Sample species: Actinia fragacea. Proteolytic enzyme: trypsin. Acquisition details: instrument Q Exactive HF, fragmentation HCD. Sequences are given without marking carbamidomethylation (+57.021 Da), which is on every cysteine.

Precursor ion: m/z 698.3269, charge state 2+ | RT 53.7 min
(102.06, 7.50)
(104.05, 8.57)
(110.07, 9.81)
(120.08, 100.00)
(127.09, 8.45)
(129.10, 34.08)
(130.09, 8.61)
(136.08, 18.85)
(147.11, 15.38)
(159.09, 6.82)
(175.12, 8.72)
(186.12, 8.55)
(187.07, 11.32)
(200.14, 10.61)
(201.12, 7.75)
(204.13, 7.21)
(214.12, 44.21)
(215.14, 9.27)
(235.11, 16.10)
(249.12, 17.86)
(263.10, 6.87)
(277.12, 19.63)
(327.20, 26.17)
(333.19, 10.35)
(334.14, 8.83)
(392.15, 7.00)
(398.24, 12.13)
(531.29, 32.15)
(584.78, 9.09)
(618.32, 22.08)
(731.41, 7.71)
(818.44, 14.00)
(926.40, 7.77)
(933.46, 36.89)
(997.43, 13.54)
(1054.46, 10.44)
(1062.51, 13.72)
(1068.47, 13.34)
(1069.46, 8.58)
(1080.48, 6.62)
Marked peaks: 102.06 imm(E), 120.08 imm(F), 129.10 y1-H2O, 130.09 y1-NH3, 147.11 y1, 159.09 imm(W), 187.07 b2, 201.12 int. SL, 235.11 int. DF-CO, 249.12 int. FE-CO, 263.10 int. DF, 277.12 int. FE, 333.19 y2, 334.14 b3, 392.15 int. DFE, 531.29 y4, 618.32 y5, 731.41 y6, 818.44 y7, 933.46 y8, 1062.51 y9
Possible identities:
1) ADFEDSLSPTWK (99%)
Modifications: none
Share of listed intensity explained: 63%
Backbone bonds with an ion: 9 of 11
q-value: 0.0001
Protein: Malate synthase (LOC116307235, A0A6P8J861)
Residues: 175-186
Cleavage: one end was not made by the enzyme